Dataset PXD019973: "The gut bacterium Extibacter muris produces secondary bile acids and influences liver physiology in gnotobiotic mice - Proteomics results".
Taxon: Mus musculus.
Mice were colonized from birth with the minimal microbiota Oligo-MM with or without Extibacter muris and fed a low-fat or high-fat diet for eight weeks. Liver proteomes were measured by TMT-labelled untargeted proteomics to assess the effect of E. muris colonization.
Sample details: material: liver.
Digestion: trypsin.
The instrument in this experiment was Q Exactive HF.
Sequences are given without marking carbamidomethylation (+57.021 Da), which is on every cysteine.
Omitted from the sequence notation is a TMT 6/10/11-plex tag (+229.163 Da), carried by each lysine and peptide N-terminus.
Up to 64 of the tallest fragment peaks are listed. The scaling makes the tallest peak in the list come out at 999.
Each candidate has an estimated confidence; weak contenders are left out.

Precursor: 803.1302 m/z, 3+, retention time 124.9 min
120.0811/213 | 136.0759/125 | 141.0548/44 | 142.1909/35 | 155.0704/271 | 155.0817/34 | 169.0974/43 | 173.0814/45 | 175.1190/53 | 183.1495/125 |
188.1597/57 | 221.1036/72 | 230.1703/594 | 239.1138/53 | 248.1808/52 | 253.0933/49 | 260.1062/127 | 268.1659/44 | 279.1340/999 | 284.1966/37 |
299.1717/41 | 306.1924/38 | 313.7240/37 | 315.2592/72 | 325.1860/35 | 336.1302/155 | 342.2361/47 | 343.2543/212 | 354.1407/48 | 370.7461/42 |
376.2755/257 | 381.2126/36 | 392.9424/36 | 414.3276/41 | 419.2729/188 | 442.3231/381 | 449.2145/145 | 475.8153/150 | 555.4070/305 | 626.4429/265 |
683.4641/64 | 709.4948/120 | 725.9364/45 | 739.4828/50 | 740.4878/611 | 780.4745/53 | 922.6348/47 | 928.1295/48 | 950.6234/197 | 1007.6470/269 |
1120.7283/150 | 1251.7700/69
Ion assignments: {"279.13": "y2", "343.25": "b1", "442.32": "b2", "555.41": "b3", "626.44": "b4", "683.46": "b5", "740.49": "b6", "950.62": "b8", "1007.65": "b9", "1120.73": "b10", "1251.77": "b11", "315.26": "a1", "414.33": "a2", "922.63": "a8", "155.08": "int GP", "221.10": "int HT-H2O", "239.11": "int HT", "253.09": "int DH", "260.11": "int MQ", "268.17": "int GPL", "284.20": "int VLA", "299.17": "int QAV", "325.19": "int GGPL", "336.13": "int DHT-H2O", "354.14": "int DHT", "136.08": "immonium Y", "230.17": "cleaved tag"}
Best match: LVLAGGPLGIMQAVLDHTIPY
Estimated confidence: 99%
Mods: only the fixed ones
Chemical formula: C109[13C]4H184N25[15N]O29S
Precursor error: +5.8 ppm
Share of listed intensity explained: 70%
Organism: Mus musculus
Cleavage: one end was not made by the enzyme
Order not shown by the fragments: P7-L8, Q12-I19, P20-Y21